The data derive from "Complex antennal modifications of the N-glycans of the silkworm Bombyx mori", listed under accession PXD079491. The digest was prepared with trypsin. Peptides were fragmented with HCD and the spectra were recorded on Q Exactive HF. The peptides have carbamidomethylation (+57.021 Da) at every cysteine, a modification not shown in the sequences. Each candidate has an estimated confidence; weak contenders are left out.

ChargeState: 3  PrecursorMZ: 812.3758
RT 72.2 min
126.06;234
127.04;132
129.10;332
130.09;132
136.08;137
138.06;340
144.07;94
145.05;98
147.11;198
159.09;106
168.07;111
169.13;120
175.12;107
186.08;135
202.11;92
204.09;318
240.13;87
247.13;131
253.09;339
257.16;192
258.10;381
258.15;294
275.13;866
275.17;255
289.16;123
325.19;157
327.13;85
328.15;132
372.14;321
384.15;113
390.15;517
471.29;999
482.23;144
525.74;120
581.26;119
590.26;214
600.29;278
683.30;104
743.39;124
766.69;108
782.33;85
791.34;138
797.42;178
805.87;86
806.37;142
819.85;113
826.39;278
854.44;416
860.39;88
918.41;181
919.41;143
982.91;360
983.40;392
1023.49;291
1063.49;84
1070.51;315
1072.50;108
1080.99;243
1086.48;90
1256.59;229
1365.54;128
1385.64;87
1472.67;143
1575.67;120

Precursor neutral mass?
Multiplying (m/z − 1.00728) by 3 gives a neutral mass of 2434.106 Da.

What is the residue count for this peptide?
Residues: 21.

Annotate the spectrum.
y1-H2O+ 129.10, y1-NH3+ 130.09, y1+ 147.11, imm(W) 159.09, a2+ 247.13, int. HD 253.09, y2-H2O+ 257.16, y2-NH3+ 258.15, b2+ 275.13, y2+ 275.17, int. PVQ 325.19, int. PND 327.13, b3-H2O+ 372.14, int. GPND 384.15, b3+ 390.15, y4+ 471.29, b8++ 482.23, b9++ 525.74, b10-H2O++ 581.26, b10++ 590.26, b5+ 600.29, b11++ 683.30, y20+++ 766.69, b13-H2O++ 782.33, b13++ 791.34, y7+ 797.42, precursor-H2O+++ 806.37, b14++ 819.85, b7+ 826.39, y8+ 854.44, y16++ 918.41, b17++ 982.91, y18++ 1023.49, y10+ 1070.51, y19++ 1080.99, y11+ 1256.59, y12+ 1385.64, y13+ 1472.67

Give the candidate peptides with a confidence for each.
{"HHDPLPEHSEWSEGPNDPVQK": "almost certain"}